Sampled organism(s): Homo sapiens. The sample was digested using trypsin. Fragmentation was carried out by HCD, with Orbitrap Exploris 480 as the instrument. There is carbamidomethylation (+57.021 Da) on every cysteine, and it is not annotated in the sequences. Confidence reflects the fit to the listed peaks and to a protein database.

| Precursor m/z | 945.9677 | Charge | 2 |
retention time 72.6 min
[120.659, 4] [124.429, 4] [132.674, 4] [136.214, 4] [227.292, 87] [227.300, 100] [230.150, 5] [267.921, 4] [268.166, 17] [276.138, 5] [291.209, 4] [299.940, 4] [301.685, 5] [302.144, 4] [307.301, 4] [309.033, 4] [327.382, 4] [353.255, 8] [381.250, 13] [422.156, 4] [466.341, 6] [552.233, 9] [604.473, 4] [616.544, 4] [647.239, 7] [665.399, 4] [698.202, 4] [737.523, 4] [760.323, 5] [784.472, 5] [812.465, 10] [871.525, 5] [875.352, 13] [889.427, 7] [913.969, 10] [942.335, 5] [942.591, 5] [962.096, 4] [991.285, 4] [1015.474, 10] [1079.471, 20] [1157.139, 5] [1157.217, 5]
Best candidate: LPGLLGNFPGPFEEEM(ox)K, good, 90%
Matched intensity: 27%; Protein match: Acid ceramidase (ASAH1, Q13510); Protein positions: 101-117; Observed mass: 1889.921 Da
Matched peaks: y9+ (1079.47); b3+ (268.17); b4+ (381.25); b8+ (812.47); prec-CH4SO++ (913.97); y9-CH4SO+ (1015.47); y4+ (552.23); a4+ (353.26); y16++ (889.43); y2-CH4SO+ (230.15); y2-H2O+ (276.14); a8+ (784.47); b7+ (665.40)